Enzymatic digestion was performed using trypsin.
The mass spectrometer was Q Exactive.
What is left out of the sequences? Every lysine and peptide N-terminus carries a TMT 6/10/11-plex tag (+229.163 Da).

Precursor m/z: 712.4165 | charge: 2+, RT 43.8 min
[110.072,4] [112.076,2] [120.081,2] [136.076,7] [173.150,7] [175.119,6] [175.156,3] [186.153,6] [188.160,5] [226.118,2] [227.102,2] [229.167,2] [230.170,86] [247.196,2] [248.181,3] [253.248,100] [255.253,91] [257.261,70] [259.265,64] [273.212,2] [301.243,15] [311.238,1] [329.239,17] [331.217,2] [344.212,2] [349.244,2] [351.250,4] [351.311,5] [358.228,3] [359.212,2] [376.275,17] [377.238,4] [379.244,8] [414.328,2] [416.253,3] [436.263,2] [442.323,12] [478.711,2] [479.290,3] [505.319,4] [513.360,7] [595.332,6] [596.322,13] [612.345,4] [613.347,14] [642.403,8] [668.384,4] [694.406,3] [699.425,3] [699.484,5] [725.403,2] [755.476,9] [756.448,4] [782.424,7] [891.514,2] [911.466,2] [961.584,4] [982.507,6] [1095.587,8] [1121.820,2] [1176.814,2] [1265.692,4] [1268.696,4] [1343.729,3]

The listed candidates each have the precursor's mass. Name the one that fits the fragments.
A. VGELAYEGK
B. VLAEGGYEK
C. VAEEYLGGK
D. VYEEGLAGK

Candidate B: VLAEGGYEK. b and y ion matches: 5 for A, 14 for B, 3 for C and 3 for D.

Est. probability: 99%
Ions assigned: Imm-Y 136.076 | tag ion 230.170 | a1 301.243 | b1 329.239 | y1 376.275 | a2 414.328 | b2 442.323 | y2 505.319 | b3 513.360 | b4 642.403 | y3 668.384 | b5 699.425 | y4 725.403 | b6 756.448 | y5 782.424 | y6 911.466 | y7 982.507 | y8 1095.587